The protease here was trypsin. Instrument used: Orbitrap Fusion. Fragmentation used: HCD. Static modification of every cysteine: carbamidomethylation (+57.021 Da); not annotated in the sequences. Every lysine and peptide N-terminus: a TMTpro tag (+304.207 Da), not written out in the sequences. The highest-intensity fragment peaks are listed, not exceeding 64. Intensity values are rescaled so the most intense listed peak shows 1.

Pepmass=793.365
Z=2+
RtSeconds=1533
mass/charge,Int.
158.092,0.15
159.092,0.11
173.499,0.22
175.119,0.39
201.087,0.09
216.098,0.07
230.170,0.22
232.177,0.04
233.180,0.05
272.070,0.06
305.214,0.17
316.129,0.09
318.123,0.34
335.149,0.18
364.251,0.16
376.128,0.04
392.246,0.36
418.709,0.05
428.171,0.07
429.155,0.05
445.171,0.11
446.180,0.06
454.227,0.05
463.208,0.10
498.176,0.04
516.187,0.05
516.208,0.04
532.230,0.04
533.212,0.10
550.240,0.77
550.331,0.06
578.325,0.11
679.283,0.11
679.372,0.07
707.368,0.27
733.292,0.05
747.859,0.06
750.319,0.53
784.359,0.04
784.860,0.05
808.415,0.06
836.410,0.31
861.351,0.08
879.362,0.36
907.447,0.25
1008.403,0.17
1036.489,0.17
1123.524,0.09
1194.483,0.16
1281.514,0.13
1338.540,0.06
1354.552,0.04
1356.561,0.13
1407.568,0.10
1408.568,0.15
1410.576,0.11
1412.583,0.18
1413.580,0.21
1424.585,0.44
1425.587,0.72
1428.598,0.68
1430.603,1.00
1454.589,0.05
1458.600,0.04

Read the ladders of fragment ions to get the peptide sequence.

Taking the precursor at m/z 793.365 with its charge of 2+, we get a neutral mass of 1584.715 Da.

y series (read from the C-terminus; start 19.018, water plus a proton):
y1 175.119: +156.101 = R
y2 335.149: +160.030 = C(+57.02)
y3 463.208: +128.059 = Q
y4 550.240: +87.032 = S
y5 679.283: +129.043 = E
y6 750.319: +71.036 = A
y7 879.362: +129.043 = E
y8 1008.403: +129.041 = E
y9 1194.483: +186.080 = W
The last y ion falls 391.24 short of MH+, which corresponds to S with the terminal +304.21

Take a proton (1.007) as the start and read the b series from the N-terminus:
b1 392.246: +391.239 = S with the terminal +304.21
b2 578.325: +186.079 = W
b3 707.368: +129.043 = E
b4 836.410: +129.042 = E
b5 907.447: +71.037 = A
b6 1036.489: +129.042 = E
b7 1123.524: +87.035 = S
Subtracting water and the last b ion from MH+: 444.19 = a stretch of undetermined residues

With a calculated mass of 1584.716 Da, SWEEAESQCR is the matched peptide.

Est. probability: 0.99
Marked peaks: {"175.12": "y1", "335.15": "y2", "463.21": "y3", "550.24": "y4", "679.28": "y5", "750.32": "y6", "879.36": "y7", "1008.40": "y8", "1194.48": "y9", "392.25": "b1", "578.33": "b2", "707.37": "b3", "836.41": "b4", "907.45": "b5", "1036.49": "b6", "1123.52": "b7", "158.09": "y1-NH3", "318.12": "y2-NH3", "446.18": "y3-NH3", "532.23": "y4-H2O", "533.21": "y4-NH3", "733.29": "y6-NH3", "861.35": "y7-H2O", "364.25": "a1", "550.33": "a2", "679.37": "a3", "808.42": "a4", "784.36": "prec-H2O++", "201.09": "int EA", "216.10": "int SQ", "316.13": "int WE", "376.13": "int SQC", "445.17": "int WEE", "516.21": "int WEEA", "159.09": "W immonium", "305.21": "intact tag", "784.86": "prec-H2O++ M+1"}